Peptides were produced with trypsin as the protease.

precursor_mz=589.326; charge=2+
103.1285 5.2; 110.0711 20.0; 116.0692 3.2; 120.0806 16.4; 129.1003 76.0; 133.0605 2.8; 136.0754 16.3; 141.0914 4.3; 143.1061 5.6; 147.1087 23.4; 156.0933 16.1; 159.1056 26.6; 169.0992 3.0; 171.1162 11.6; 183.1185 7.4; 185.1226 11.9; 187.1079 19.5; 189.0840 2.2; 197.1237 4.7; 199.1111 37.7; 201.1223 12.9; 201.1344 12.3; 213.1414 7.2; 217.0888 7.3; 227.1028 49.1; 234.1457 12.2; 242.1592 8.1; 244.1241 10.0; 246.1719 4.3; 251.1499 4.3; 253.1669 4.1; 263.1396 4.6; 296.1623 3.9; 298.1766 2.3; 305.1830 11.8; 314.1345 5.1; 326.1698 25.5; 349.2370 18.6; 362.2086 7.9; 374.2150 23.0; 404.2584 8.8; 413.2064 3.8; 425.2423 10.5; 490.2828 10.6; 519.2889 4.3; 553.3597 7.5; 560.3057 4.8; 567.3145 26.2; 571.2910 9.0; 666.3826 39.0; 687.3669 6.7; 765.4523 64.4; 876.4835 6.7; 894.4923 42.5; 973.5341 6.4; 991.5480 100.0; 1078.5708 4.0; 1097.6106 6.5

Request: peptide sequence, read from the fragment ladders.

The neutral mass is 1176.637 Da for the 2+ precursor at m/z 589.326.

y ladder, starting at 19.018 for water plus a proton, read from the C-terminus:
y2 234.1457: +215.1279 = a gap, perhaps K + S
y3 305.1830: +71.0373 = A
y5 567.3145: +262.1315 = a gap, perhaps V + Y
y6 666.3826: +99.0681 = V
y7 765.4523: +99.0697 = V
y8 894.4923: +129.0400 = E
y9 991.5480: +97.0557 = P
y10 1078.5708: +87.0228 = S
The gap from the last y ion to the whole peptide (MH+) is 99.07, which corresponds to V

b series, read from the N-terminus, beginning at a proton (1.007):
b2 187.1079: +186.1006 = a gap, perhaps S + V
b4 413.2064: +226.0985 = a gap, perhaps E + P

These steps get as far as VSPEVV[262.1315]A[215.1279], leaving the gaps open.

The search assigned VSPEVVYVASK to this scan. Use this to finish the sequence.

YV weighs 262.132, for the gap of 262.1315.
SK weighs 215.127, for the gap of 215.1279.
The whole peptide comes to 1176.639 Da, against 1176.637 measured.

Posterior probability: 99%
Peak identities: Y immonium (136.0754) | b2-18 (169.0992) | b2 (187.1079) | PE internal (227.1028) | y2 (234.1457) | VY internal (263.1396) | y3 (305.1830) | SPE internal (314.1345) | PEV internal (326.1698) | VVY internal (362.2086) | b4 (413.2064) | PEVV internal (425.2423) | y5 (567.3145) | y6 (666.3826) | y7 (765.4523) | y8-18 (876.4835) | y8 (894.4923) | y9-18 (973.5341) | y9 (991.5480) | y10 (1078.5708)